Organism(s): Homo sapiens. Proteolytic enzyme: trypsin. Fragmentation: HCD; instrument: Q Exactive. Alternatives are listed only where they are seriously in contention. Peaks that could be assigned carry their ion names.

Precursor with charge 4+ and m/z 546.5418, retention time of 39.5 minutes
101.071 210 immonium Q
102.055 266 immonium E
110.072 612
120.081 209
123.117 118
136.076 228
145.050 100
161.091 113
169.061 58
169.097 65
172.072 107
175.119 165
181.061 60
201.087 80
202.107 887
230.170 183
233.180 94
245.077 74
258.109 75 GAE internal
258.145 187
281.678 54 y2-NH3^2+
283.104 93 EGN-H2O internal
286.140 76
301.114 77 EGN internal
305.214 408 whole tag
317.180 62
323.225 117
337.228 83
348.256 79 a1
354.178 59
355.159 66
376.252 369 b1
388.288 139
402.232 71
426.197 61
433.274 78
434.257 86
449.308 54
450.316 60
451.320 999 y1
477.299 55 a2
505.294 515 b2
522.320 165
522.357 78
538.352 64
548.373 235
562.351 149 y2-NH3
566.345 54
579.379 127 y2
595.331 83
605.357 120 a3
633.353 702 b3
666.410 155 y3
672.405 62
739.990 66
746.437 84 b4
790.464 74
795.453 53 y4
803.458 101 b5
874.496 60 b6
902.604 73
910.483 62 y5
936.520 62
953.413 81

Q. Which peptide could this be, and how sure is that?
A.
* [TMTpro]-AEQLGAEGNVDESQK[TMTpro] (0.99)

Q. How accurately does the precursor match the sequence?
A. The calculated value is m/z 546.5413, and the resulting error is +0.8 ppm.

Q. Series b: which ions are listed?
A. b1, b2, b3, b4, b5 and b6.